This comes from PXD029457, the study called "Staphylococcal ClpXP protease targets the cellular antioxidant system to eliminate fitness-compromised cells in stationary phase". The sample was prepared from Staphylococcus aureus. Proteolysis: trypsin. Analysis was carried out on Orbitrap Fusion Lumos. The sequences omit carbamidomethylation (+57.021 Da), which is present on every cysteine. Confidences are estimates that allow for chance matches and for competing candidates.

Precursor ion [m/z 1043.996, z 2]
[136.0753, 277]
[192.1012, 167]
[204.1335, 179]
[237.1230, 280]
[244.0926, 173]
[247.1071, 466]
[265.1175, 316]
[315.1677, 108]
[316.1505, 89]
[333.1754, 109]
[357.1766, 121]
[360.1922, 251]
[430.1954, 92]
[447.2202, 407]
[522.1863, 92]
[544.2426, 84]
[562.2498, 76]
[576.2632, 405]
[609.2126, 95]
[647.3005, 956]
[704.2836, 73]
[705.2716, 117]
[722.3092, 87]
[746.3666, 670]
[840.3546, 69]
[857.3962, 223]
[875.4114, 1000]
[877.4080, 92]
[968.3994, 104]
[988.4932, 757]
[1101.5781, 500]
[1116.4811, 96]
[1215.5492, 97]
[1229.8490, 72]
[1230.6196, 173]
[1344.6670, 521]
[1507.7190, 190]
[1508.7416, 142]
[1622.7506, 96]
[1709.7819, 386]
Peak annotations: [(875.41, "y8"), (647.30, "y6"), (988.49, "y9"), (746.37, "y7"), (1344.67, "y12"), (1101.58, "y10"), (247.11, "b2-H2O"), (447.22, "y4"), (576.26, "y5"), (1709.78, "y15"), (265.12, "b2"), (237.12, "a2"), (136.08, "imm. Y"), (360.19, "b3-H2O"), (857.40, "y8-H2O"), (1507.72, "y13"), (204.13, "y2"), (244.09, "NE internal"), (1230.62, "y11"), (357.18, "NEL internal"), (333.18, "y3"), (315.17, "y3-H2O"), (968.40, "b8-H2O"), (1622.75, "y14"), (430.20, "y4-NH3"), (522.19, "DYNE internal"), (316.15, "y3-NH3"), (562.25, "b5-H2O")]
Peptide: YTLSDYNELIEVAENEGK, 0.99
Matched intensity: 88%
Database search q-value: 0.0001
Protein's organism: Staphylococcus aureus